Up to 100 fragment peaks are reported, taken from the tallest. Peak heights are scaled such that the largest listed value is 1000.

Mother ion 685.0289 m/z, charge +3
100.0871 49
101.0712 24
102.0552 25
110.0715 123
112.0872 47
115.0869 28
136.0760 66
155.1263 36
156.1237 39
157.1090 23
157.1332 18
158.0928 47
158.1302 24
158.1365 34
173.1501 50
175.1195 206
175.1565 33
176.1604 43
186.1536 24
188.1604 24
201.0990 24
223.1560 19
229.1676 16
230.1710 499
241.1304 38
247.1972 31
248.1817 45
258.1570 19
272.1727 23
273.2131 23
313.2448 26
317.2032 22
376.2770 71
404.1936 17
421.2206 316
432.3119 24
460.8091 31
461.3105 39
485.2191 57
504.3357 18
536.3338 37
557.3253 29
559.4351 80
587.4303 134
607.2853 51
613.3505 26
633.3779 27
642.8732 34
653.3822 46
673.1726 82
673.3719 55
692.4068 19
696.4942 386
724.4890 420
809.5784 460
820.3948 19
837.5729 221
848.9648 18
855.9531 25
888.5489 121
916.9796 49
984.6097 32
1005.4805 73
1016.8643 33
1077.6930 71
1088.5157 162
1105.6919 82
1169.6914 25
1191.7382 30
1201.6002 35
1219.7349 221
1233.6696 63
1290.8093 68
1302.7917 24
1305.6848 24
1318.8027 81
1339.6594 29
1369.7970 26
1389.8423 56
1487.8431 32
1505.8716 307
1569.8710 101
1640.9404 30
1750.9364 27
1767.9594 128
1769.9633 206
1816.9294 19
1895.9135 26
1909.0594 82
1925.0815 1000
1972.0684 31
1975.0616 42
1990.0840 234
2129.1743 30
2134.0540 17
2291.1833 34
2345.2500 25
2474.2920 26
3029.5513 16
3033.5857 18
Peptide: (tmt)-K(tmt)HIM(ox)GQNVADYM(ox)R
Chance of being right: 99%
Runners-up: nothing close
Modifications: a TMT 6/10/11-plex tag on the N-terminus, a TMT 6/10/11-plex tag on K1, oxidation on M4 and oxidation on M12; Calculated mass: 2052.0650 Da; Mass error: -0.1 ppm; Matched intensity: 46%; Backbone bonds with an ion: 7 of 12; From protein: Large ribosomal subunit protein uL18 (RPL5, P46777); Measured neutral mass: 2052.065 Da
Peaks accounted for:
  101.07 imm. Q
  110.07 imm. H
  112.09 imm. R-NH3
  136.08 imm. Y
  157.11 y1-H2O
  158.09 y1-NH3
  175.12 y1
  230.17 intact tag
  258.16 y2-CH4SO
  421.22 y3-CH4SO
  485.22 y3
  559.44 a1
  587.43 b1
  607.29 y5-CH4SO
  696.49 a2
  724.49 b2
  809.58 a3
  820.39 y7-CH4SO
  837.57 b3
  984.61 b4
  1005.48 y9-CH4SO
  1105.69 b6-CH4SO
  1169.69 b6
  1219.73 b7-CH4SO
  1318.80 b8-CH4SO
  1389.84 b9-CH4SO

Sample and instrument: The sample derives from Homo sapiens. Sample conditions: strain: iPSC line with NKX2-1 GFP and SFTPC tdTomato reporters; material: iPSC-derived alveolar epithelial type 2 cells; genotype: doxycycline-inducible KRAS G12D in AAVS1; extract: whole proteome; tmt mix: doxycycline vs vehicle. The digesting enzyme was trypsin. Tandem mass spectra were obtained on Q Exactive HF-X. The peak lists were processed by MaxQuant, which moves fragments of known charge to their 1+ m/z.